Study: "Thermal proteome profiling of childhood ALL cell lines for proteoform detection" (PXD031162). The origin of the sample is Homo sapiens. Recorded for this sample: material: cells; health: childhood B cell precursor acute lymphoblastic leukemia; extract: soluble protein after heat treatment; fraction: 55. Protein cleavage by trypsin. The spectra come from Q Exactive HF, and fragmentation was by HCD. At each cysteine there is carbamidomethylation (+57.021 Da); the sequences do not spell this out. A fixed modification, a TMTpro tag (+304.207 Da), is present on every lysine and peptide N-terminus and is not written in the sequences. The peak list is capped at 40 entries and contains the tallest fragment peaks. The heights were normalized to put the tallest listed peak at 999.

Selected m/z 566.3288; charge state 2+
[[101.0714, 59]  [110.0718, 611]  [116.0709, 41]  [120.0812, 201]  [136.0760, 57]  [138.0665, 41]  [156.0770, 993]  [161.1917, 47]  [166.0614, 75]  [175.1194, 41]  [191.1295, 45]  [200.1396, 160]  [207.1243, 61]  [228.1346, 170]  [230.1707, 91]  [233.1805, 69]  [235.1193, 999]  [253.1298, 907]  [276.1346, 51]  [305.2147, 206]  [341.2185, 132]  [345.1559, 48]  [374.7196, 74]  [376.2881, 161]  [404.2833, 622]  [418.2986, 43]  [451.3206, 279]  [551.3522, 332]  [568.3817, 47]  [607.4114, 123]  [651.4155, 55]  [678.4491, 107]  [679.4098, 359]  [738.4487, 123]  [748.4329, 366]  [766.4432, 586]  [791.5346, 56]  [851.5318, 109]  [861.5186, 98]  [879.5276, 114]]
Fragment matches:
y1 156.0770
y2 253.1298
b1 404.2833
b2 551.3522
b3 679.4098
b4 766.4432
b5 879.5276
y1-H2O 138.0665
y2-H2O 235.1193
b4-H2O 748.4329
b5-H2O 861.5186
a1 376.2881
a3 651.4155
a4 738.4487
a5 851.5318
FQ internal 276.1346
imm. Q 101.0714
imm. H 110.0718
imm. F 120.0812
tag ion 305.2147
Matches:
#1 VFQSLPH, secure
Chemical formula: C47[13C]7H83N11[15N]2O13; Calculated monoisotopic mass: 1130.6409 Da; Intensity explained: 80%; Backbone bonds with an ion: 6 of 6; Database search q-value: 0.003; Protein: Cystatin-B (CSTB, P04080); Residues: 69-75; Measured neutral mass: 1130.643 Da; Order not fixed by the main ion series: none